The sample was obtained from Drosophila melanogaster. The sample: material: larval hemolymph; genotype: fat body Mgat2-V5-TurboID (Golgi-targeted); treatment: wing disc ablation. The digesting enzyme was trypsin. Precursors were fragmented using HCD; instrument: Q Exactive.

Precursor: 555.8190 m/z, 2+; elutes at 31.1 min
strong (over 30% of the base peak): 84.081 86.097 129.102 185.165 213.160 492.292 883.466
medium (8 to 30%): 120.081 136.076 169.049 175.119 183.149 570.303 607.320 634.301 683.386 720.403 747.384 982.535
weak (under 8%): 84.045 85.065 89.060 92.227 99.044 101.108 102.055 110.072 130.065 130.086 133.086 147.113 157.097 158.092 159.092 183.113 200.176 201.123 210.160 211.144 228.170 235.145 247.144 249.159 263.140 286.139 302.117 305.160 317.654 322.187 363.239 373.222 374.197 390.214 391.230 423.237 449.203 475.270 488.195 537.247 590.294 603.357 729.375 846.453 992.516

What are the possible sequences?
KVYLDGLFR
Conf.: 0.99

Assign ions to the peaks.
- y(1), 175.12
- y(2), 322.19
- y(4), 492.29
- y(5), 607.32
- y(6), 720.40
- y(7), 883.47
- y(8), 982.54
- b(2), 228.17
- b(3), 391.23
- y(1)-NH3, 158.09
- y(2)-NH3, 305.16
- y(4)-NH3, 475.27
- y(5)-NH3, 590.29
- b(2)-H2O, 210.16
- b(2)-NH3, 211.14
- b(3)-H2O, 373.22
- a(1), 101.11
- a(2), 200.18
- a(3), 363.24
- int(LDG), 286.14
- int(YLDG), 449.20
- imm. K-NH3, 84.08
- imm. L/I, 86.10
- imm. F, 120.08
- imm. Y, 136.08

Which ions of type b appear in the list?
b2 and b3.

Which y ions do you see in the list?
y1, y2, y4, y5, y6, y7 and y8.

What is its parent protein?
Apolipophorins (apolpp, Q9V496), residues 355 to 363 (not unique: other genes encoding it, 1).

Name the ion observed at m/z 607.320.
m/z: 607.320 | Ion: y(5) | Description: the last 5 residues (DGLFR), charge 1+